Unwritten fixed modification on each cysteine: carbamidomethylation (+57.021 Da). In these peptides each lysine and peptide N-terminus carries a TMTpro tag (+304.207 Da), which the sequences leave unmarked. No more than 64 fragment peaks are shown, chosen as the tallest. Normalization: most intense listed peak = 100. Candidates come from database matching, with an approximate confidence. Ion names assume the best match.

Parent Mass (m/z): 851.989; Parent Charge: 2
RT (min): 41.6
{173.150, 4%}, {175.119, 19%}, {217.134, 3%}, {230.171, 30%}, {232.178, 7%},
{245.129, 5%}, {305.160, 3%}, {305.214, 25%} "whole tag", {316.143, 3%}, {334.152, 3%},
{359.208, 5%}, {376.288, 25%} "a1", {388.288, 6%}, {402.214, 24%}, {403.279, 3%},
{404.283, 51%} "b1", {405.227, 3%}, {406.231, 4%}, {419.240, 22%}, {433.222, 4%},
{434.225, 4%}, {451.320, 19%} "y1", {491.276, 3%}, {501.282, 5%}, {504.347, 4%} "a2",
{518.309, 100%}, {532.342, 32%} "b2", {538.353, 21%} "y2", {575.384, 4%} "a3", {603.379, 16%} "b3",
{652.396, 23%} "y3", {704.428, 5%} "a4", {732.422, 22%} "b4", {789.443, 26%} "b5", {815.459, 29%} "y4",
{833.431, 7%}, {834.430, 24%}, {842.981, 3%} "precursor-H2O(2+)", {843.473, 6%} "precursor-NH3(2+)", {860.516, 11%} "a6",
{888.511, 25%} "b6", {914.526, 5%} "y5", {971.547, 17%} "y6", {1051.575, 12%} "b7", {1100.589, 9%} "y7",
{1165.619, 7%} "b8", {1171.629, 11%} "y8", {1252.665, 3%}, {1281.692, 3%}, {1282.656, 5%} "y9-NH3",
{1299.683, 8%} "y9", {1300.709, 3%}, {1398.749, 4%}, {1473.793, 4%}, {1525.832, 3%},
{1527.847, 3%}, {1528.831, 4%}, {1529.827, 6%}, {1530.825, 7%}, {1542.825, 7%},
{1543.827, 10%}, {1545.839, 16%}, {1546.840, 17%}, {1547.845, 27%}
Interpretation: VQAEGVYNSK
How sure: 99%
Formula: C63[13C]14H125N15[15N]4O23 | Theoretical neutral mass: 1701.9547 Da | Backbone bonds with an ion: 9 of 9 | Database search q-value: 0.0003 | Precursor neutral mass: 1701.963 Da

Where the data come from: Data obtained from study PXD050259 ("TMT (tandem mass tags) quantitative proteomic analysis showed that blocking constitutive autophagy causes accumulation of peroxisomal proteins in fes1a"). Organism(s): Arabidopsis thaliana. Proteolysis: trypsin. Recorded with HCD fragmentation (instrument: Q Exactive HF).